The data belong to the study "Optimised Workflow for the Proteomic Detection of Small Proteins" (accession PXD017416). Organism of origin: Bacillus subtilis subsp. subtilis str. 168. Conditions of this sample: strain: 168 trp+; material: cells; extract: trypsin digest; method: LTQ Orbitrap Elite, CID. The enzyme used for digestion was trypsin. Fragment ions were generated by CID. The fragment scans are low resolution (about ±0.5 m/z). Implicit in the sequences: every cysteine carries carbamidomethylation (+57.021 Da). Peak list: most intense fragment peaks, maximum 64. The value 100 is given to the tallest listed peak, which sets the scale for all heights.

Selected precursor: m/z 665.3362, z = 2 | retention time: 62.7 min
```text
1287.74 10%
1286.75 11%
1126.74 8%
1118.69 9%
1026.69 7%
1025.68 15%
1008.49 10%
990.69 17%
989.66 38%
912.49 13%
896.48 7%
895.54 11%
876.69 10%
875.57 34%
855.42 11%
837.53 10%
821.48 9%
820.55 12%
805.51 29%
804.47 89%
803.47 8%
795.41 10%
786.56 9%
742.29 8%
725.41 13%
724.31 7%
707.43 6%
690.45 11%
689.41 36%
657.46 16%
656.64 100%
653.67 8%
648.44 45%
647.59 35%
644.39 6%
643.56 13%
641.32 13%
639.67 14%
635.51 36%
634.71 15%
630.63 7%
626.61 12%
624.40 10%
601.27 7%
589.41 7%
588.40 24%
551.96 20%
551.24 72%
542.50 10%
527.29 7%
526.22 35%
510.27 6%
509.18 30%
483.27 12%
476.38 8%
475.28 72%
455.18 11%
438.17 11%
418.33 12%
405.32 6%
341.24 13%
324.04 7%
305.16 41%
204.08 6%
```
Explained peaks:
m/z 204.08: y2
m/z 305.16: y3
m/z 324.04: b3-NH3
m/z 341.24: b3
m/z 418.33: y4
m/z 438.17: b4-NH3
m/z 455.18: b4
m/z 475.28: y5
m/z 476.38: y5 isotope
m/z 509.18: b5-NH3
m/z 510.27: b5-NH3 isotope
m/z 526.22: b5
m/z 527.29: b5 isotope
m/z 588.40: y6
m/z 589.41: y6 isotope
m/z 641.32: b6
m/z 656.64: p-H2O 2+
m/z 689.41: y7
m/z 690.45: y7 isotope
m/z 724.31: b7-H2O
m/z 725.41: b7-NH3
m/z 742.29: b7
m/z 786.56: y8-H2O
m/z 804.47: y8
m/z 805.51: y8 isotope
m/z 855.42: b8
m/z 875.57: y9
m/z 876.69: y9 isotope
m/z 912.49: b9
m/z 989.66: y10
m/z 990.69: y10 isotope
m/z 1008.49: b10-NH3
m/z 1025.68: b10
m/z 1026.69: b10 isotope
m/z 1118.69: y11
Sequences that fit:
#1 (+26.02)-QGENADTLGLTGK 80%
#2 another sequence or form 20%